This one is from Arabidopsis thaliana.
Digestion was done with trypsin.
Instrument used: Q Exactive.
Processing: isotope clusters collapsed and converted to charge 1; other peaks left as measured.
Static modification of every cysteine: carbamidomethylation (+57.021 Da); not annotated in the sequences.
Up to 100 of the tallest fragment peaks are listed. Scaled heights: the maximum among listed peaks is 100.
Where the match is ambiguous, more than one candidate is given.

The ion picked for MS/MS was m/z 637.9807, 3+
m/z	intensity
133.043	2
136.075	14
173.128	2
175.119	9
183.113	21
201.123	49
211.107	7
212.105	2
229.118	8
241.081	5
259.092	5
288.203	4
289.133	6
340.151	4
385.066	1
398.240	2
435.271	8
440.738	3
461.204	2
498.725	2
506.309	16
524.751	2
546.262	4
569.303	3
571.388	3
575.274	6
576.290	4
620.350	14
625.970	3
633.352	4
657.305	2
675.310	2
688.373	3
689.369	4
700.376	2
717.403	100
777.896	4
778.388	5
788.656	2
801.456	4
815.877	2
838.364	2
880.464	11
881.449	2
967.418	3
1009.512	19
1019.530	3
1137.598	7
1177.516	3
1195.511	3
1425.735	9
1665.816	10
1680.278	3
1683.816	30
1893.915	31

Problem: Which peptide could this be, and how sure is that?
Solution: EVEECKKEYPNAFIR, probability 0.99

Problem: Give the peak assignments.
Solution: 133.043 -> C(cam) immonium, 136.075 -> Y immonium, 175.119 -> y1, 201.123 -> a2, 211.107 -> b2-H2O, 212.105 -> int(PN), 229.118 -> b2, 241.081 -> int(EE-H2O), 259.092 -> int(EE), 288.203 -> y2, 289.133 -> int(CK), 340.151 -> b3-H2O, 435.271 -> y3, 440.738 -> y7(2+), 506.309 -> y4, 569.303 -> y9(2+), 620.350 -> y5, 633.352 -> y10(2+), 700.376 -> y6-NH3, 717.403 -> y6, 777.896 -> y12(2+), 880.464 -> y7, 1009.512 -> y8, 1137.598 -> y9, 1177.516 -> b9-H2O, 1195.511 -> b9, 1425.735 -> y11, 1665.816 -> y13-H2O, 1683.816 -> y13

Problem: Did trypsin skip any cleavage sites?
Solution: n = 2; after K6 and K7.